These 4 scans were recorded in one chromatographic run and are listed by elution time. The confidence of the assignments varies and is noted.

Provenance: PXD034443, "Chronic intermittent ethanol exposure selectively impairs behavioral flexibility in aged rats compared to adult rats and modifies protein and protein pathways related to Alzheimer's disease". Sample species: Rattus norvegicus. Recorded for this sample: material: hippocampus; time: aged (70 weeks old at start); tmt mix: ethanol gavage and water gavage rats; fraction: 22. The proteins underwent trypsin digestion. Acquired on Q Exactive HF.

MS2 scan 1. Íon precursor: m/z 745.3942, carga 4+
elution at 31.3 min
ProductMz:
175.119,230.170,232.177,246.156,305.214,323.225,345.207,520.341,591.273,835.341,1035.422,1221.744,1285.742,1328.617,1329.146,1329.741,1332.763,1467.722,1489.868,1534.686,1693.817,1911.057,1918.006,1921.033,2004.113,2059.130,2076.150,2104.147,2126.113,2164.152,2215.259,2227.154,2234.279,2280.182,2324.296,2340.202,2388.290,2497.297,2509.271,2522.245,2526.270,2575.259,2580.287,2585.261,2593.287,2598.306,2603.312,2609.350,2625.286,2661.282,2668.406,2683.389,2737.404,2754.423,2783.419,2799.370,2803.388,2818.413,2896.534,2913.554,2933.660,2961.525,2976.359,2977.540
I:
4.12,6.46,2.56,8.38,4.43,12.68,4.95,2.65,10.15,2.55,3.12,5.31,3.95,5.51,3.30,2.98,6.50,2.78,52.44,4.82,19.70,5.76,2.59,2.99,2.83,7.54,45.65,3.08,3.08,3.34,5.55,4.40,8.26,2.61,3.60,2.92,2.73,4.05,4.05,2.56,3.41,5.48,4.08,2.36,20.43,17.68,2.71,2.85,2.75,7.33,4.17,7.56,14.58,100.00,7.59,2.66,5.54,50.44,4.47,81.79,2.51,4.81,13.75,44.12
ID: [+304.2071]-SM[+15.9949]VNTK[+304.2071]PEK[+304.2071]AEEDSEEAR (90%)
Peak assignments:
175.119,y1
246.156,y2
305.214,intact tag
591.273,y5
835.341,y7
1035.422,y9
1221.744,b6-CH4SO
1285.742,b6
1467.722,y10
1693.817,y12
2126.113,y13
2227.154,y14
2324.296,b13-CH4SO
2388.290,b13

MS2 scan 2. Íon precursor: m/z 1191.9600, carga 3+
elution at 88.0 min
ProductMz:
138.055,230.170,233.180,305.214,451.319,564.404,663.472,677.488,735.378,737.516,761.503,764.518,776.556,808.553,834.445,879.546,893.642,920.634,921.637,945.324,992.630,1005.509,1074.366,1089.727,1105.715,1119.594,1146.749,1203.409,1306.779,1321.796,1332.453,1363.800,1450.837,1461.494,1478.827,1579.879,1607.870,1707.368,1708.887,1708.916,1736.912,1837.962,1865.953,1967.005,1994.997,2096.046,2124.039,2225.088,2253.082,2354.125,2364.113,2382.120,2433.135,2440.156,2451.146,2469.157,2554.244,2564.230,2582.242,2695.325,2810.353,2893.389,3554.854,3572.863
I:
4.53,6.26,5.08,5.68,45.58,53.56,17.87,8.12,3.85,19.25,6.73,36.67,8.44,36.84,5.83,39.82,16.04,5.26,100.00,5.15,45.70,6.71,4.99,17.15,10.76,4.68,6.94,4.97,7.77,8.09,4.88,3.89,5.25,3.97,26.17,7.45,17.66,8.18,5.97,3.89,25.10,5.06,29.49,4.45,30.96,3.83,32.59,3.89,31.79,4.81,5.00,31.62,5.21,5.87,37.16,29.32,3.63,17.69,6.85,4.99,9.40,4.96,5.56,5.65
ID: [+304.2071]-K[+304.2071]AIPAGC[+57.0215]GDEEEEEEESILDTVLK[+304.2071] (99%)
Peak assignments:
305.214,intact tag
451.319,y1
564.404,y2
663.472,y3
737.516,b1
764.518,y4
808.553,b2
879.546,y5
893.642,a3
921.637,b3
992.630,y6
1089.727,b5
1105.715,y7
1146.749,b6
1306.779,b7
1321.796,y9
1363.800,b8
1450.837,y10
1478.827,b9
1579.879,y11
1607.870,b10
1708.916,y12
1736.912,b11
1837.962,y13
1865.953,b12
1967.005,y14
1994.997,b13
2096.046,y15
2124.039,b14
2225.088,a15
2253.082,b15
2354.125,a16
2364.113,b16-H2O
2382.120,b16
2451.146,b17-H2O
2469.157,b17
2554.244,a18
2564.230,b18-H2O
2582.242,b18
2695.325,b19
2810.353,b20
2893.389,b21-H2O

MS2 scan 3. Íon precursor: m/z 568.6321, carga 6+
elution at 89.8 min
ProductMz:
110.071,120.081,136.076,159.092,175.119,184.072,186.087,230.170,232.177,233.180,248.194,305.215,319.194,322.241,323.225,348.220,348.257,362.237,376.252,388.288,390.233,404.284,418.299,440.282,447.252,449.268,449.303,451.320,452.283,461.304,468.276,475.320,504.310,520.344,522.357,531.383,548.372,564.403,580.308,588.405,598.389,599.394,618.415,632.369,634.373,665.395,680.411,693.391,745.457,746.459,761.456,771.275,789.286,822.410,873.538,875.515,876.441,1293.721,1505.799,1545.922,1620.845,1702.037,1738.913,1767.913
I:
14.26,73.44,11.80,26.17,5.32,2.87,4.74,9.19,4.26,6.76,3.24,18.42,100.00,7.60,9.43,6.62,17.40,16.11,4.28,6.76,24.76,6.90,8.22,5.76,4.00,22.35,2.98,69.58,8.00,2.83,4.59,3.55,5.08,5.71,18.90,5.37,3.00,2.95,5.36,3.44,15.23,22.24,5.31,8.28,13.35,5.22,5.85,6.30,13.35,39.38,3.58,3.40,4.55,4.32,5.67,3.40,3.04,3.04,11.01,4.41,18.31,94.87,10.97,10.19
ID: [+304.2071]-SGPFGQIFRPDNFVFGQSGAGNNWAK[+304.2071] (60%)
Peak assignments:
120.081,imm F
159.092,imm W
186.087,int. GAG
305.215,intact tag
449.268,b2
451.320,y1
522.357,y2
665.395,a4
693.391,b4
1620.845,b12
1767.913,b13

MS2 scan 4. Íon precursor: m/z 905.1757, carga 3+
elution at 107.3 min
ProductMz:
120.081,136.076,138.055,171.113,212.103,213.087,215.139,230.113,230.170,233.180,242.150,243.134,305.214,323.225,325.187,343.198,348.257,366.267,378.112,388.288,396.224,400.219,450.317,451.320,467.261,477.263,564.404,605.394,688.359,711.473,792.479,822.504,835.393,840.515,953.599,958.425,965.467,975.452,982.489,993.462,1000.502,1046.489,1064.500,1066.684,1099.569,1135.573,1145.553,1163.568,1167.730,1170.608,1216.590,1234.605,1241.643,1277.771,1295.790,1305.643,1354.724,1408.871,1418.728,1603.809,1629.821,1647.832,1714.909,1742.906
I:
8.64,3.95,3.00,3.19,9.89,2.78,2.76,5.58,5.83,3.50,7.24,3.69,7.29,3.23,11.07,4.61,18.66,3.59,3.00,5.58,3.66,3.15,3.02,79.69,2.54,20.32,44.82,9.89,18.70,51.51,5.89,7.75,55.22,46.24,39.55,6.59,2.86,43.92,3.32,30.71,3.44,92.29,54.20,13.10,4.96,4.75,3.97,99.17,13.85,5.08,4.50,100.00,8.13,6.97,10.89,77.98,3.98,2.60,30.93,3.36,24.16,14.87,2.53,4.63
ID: [+304.2071]-GDPNM[+15.9949]ASAVAAIQTLLEFLK[+304.2071] (99%)
Peak assignments:
120.081,imm F
171.113,int. AV
212.103,int. PN
213.087,int. DP
215.139,int. TL
230.113,int. QT
242.150,int. IQ
243.134,int. LE
305.214,intact tag
325.187,int. IQT-H2O
343.198,int. IQT
451.320,y1
477.263,b2
564.404,y2
688.359,b4
711.473,y3
822.504,y4-H2O
835.393,b5
840.515,y4
953.599,y5
965.467,a7
975.452,b7-H2O
993.462,b7
1000.502,b8-CH4SO
1046.489,b8-H2O
1064.500,b8
1066.684,y6
1099.569,b9-CH4SO
1135.573,a9
1145.553,b9-H2O
1163.568,b9
1167.730,y7
1170.608,b10-CH4SO
1216.590,b10-H2O
1234.605,b10
1241.643,b11-CH4SO
1277.771,y8-H2O
1295.790,y8
1305.643,b11
1354.724,b12-CH4SO
1408.871,y9
1418.728,b12
1629.821,b14-H2O
1647.832,b14
1742.906,b15-H2O